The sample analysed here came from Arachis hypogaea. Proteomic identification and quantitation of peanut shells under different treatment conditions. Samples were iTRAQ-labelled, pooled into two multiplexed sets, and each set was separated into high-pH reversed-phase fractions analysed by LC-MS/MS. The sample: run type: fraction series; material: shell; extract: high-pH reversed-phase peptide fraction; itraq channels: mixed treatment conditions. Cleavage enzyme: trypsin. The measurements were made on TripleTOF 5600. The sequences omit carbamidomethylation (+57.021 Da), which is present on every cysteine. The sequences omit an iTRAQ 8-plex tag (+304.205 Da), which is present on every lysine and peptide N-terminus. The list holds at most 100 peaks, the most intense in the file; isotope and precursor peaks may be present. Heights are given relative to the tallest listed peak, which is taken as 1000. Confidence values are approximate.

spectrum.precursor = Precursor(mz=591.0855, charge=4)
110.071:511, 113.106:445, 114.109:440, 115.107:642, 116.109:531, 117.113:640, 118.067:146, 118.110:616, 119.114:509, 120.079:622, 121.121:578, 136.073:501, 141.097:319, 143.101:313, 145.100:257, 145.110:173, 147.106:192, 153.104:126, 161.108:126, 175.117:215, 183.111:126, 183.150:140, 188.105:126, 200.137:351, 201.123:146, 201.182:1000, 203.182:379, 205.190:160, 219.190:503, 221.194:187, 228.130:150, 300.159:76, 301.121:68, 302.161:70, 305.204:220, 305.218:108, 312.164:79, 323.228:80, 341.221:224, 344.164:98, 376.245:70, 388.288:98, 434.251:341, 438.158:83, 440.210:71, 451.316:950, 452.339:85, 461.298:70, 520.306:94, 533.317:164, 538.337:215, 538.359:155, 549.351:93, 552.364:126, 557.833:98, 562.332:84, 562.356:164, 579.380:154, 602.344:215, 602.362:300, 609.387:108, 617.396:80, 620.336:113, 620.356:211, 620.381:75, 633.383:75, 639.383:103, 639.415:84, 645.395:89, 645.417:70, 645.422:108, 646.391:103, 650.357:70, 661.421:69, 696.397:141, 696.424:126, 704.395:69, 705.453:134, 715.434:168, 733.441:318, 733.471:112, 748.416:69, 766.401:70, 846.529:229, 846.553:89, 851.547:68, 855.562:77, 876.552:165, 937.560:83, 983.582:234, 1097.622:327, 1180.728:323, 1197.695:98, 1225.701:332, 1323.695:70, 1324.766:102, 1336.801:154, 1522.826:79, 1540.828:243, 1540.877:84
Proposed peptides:
* EVSLLHNQVTDLEQK, very strong, 99%
Formula: C89[13C]14H173N27[15N]2O33; Calculated monoisotopic mass: 2360.3161 Da; Bonds covered: 12 of 14; Observed mass: 2360.313 Da
Ion assignments:
451.316 y1
579.380 y2
434.251 b1
533.317 b2
620.356 b3
733.441 b4
846.529 b5
983.582 b6
1097.622 b7
1225.701 b8
1324.766 b9
1540.828 b11
562.356 y2-NH3
602.344 b3-H2O
715.434 b4-H2O
704.395 b10-H2O^2
1522.826 b11-H2O
1197.695 a8
110.071 H immonium
113.106 reporter
114.109 reporter
115.107 reporter
116.109 reporter
117.113 reporter
118.110 reporter
119.114 reporter
121.121 reporter